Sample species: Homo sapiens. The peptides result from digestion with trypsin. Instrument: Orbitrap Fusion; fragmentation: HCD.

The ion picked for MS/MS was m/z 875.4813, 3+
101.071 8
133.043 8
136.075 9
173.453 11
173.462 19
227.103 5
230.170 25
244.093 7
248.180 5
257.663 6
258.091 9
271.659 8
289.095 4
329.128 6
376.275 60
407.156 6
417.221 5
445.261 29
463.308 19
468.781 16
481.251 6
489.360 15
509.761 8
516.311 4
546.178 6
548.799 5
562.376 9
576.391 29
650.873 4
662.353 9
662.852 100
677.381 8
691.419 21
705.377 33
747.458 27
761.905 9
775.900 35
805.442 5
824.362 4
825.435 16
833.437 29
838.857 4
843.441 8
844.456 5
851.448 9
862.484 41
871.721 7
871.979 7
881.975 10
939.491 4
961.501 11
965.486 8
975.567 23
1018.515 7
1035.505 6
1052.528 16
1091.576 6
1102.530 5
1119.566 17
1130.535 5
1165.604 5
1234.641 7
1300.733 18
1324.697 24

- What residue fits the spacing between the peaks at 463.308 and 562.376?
  The peaks are 99.068 apart, matching valine (V) with residue mass 99.068.

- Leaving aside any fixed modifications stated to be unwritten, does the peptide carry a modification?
  Yes. Modification(s): a TMT 6/10/11-plex tag on the N-terminus, a TMT 6/10/11-plex tag on K2, carbamidomethylation on C5, deamidation on N12 and a TMT 6/10/11-plex tag on K17.

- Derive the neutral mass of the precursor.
  Using (m/z − 1.00728) × 3, the mass is 2623.422 Da.

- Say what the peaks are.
  376.28 -> y1, 463.31 -> y2, 562.38 -> y3, 747.46 -> y5, 862.48 -> y6, 975.57 -> y7, 1300.73 -> y10, 650.87 -> y10 2+, 468.78 -> b4 2+, 548.80 -> b5 2+, 1324.70 -> b7, 662.85 -> b7 2+, 775.90 -> b9 2+, 825.44 -> b10 2+, 881.98 -> b11 2+, 939.49 -> b12 2+, 227.10 -> internal PE, 101.07 -> imm(Q), 133.04 -> imm(C(cam)), 230.17 -> intact tag

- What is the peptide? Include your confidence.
  (tmt)-SK(tmt)FDC(cam)LDPEVLN(deam)GQVSK(tmt)
Confidence: almost certain, 99%
Close rivals: -

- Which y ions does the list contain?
  y1, y2, y3, y5, y6, y7 and y10.

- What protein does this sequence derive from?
  Dynein axonemal heavy chain 6 (DNAH6, Q9C0G6), residues 909 to 925.

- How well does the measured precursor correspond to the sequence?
  Since the calculated m/z is 875.4785, the error works out to +3.2 ppm.

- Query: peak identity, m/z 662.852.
  The signal at m/z 662.852 corresponds to b7 2+, namely the first 7 residues (SKFDCLD), charge 2+.